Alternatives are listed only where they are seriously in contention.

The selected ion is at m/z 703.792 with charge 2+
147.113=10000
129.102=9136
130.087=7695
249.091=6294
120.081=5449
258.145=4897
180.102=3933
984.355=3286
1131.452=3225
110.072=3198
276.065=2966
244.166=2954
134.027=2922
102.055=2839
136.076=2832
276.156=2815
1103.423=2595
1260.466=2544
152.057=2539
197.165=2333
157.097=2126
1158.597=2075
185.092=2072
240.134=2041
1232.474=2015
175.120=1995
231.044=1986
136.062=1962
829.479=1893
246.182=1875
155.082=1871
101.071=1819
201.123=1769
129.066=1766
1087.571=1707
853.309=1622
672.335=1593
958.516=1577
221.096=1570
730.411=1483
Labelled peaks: y1 147.113 | y1-H2O 129.102 | y1-NH3 130.087 | immonium F 120.081 | y2-H2O 258.145 | b7 984.355 | b2 276.065 | immonium E 102.055 | immonium Y 136.076 | y2 276.156 | b9 1260.466 | a9 1232.474 | b6 853.309
Best hit: C[+57.0215]N[+0.9840]YEREMFEK
Posterior probability: 99%
Calculated mass: 1405.5642 Da
Explained intensity: 48%
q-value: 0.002
From protein: Vitellogenin-6 (vit-6, P18948)
Stretches of unproven order: C1-N2, Y3-E6

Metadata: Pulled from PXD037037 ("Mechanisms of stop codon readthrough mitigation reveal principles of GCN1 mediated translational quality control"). Species in the dataset: Caenorhabditis elegans and Homo sapiens. The digest was prepared with trypsin. Instrument = Q Exactive HF; fragmentation = HCD.